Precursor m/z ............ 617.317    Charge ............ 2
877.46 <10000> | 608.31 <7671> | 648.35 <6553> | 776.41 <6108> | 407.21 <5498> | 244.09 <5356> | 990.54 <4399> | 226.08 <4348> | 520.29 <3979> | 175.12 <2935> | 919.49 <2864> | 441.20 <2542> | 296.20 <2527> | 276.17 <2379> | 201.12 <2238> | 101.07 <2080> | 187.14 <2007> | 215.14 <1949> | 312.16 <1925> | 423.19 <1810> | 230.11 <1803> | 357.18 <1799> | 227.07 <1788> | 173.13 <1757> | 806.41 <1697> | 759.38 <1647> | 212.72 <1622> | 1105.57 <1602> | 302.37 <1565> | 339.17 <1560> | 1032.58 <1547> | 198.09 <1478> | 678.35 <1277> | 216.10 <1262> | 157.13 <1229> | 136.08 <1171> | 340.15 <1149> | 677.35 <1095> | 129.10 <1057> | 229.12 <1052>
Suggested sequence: QDITQQIMTR (high)
PTMs: none
Elemental formula: C50H88N16O18S
Matched intensity: 77%
Precursor neutral mass: 1232.619 Da
Order taken from the database: none
Fragment ions:
a(1) 101.07
y(1) 175.12
IT-CO internal 187.14
DI-CO internal 201.12
IT internal 215.14
a(2) 216.10
b(2)-H2O 226.08
b(2)-NH3 227.07
DI internal 229.12
TQ internal 230.11
b(2) 244.09
y(2) 276.17
b(3)-H2O 339.17
b(3)-NH3 340.15
b(3) 357.18
y(3) 407.21
b(4)-NH3 441.20
y(4) 520.29
precursor-H2O²⁺ 608.31
y(5) 648.35
y(6)-NH3 759.38
y(6) 776.41
y(7) 877.46
y(8) 990.54
y(9) 1105.57

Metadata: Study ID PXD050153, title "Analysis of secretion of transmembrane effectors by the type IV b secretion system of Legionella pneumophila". The specimen is from Legionella pneumophila. The proteins underwent trypsin digestion. The mass spectrometer used was Q Exactive, with HCD as the fragmentation method.